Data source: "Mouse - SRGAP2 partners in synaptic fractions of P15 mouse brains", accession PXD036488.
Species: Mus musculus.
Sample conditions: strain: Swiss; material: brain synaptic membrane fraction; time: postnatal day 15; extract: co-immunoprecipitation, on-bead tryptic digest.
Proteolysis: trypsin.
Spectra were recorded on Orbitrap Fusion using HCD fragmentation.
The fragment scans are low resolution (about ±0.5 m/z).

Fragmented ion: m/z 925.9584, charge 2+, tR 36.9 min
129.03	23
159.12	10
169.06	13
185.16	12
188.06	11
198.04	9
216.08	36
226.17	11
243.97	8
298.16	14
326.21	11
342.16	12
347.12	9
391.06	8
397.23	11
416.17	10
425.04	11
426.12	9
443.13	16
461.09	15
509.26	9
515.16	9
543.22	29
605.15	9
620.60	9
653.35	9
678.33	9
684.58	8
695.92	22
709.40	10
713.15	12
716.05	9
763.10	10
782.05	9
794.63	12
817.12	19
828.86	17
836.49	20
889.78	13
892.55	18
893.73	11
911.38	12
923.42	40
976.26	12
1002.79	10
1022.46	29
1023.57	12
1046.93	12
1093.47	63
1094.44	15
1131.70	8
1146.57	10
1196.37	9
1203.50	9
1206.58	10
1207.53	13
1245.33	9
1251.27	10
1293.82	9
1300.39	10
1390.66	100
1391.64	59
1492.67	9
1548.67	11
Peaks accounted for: a2 188.06, b2-18 198.04, b2 216.08, b4-18 342.16, y3 391.06, b5-18 443.13, b5 461.09, y6 678.33, y14^2 695.92, y8 836.49, b10-17 911.38, y9 923.42, y10 1022.46, y10 iso1 1023.57, y11 1093.47, y11 iso1 1094.44, y12 1206.58, y14 1390.66, y14 iso1 1391.64, y16 1548.67
Best hit: NTSGTPSIAVSGTSLSSER
How sure: 99%
Lower-ranked matches: nothing close
Mods: none
Chemical formula: C74H127N23O32
Mass error: +0.3 ppm
Intensity explained: 50%
Backbone bonds with an ion: 10 of 18
Protein match: Synaptotagmin-like protein 5 (Sytl5, Q80T23)
Protein positions: 304-322
Taxon: Mus musculus
Neutral mass: 1849.902 Da
Stretches of unproven order: N1-T2, G4-T5, P6-S7, G12-T13, S14-S16, S17-R19